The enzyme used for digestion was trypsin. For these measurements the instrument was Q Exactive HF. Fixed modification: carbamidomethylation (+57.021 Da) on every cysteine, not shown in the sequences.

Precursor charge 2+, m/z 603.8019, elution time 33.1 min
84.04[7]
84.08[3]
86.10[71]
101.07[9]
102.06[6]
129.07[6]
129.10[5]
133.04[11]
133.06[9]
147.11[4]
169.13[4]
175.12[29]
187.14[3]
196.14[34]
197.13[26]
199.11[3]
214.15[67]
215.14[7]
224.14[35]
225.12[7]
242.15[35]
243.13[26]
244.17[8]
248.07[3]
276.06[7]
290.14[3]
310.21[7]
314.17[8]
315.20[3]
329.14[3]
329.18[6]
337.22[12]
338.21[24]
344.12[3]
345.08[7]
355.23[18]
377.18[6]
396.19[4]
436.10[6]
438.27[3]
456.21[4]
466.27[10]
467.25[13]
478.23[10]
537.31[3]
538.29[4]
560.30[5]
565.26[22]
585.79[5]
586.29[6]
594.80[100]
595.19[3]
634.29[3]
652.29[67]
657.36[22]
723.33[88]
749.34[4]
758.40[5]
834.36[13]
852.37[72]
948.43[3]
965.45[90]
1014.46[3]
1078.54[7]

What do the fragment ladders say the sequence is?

The precursor has m/z 603.8019 and charge 2+, which gives a neutral mass of 1205.589 Da.

With water plus a proton (19.018) as the starting point, the y ladder from the C-terminus reads:
y1 175.12: +156.10 = R
y2 290.14: +115.02 = D
y3 377.18: +87.04 = S
y4 478.23: +101.05 = T
y5 565.26: +87.03 = S
y6 652.29: +87.03 = S
y7 723.33: +71.04 = A
y8 852.37: +129.04 = E
y9 965.45: +113.08 = L/I
y10 1078.54: +113.09 = L/I
Subtracting the last y ion from MH+: 128.06 = Q

b series from the N-terminal end, starting value H+ (1.007):
b2 242.15: +241.14 = tentatively L/I + Q, order unknown
b3 355.23: +113.08 = L/I

Record: peptide QLLEASSTSDR, matched; mass 1205.589 Da, calculated. The mass differences alone cannot distinguish L from I.

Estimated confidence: almost certain
Fragment matches:
ion	m/z
E-H2O immonium	84.04
L/I immonium	86.10
a1	101.07
E immonium	102.06
y1	175.12
a2	214.15
LE-CO internal	215.14
b2-H2O	224.14
b2-NH3	225.12
b2	242.15
LE internal	243.13
y2	290.14
LEA internal	314.17
b3-H2O	337.22
b3-NH3	338.21
b3	355.23
y3	377.18
b4-H2O	466.27
b4-NH3	467.25
y4	478.23
b5-H2O	537.31
b5-NH3	538.29
y5	565.26
p-H2O++	594.80
y6	652.29
y7	723.33
y8-H2O	834.36
y8	852.37
y9-NH3	948.43
y9	965.45
y10	1078.54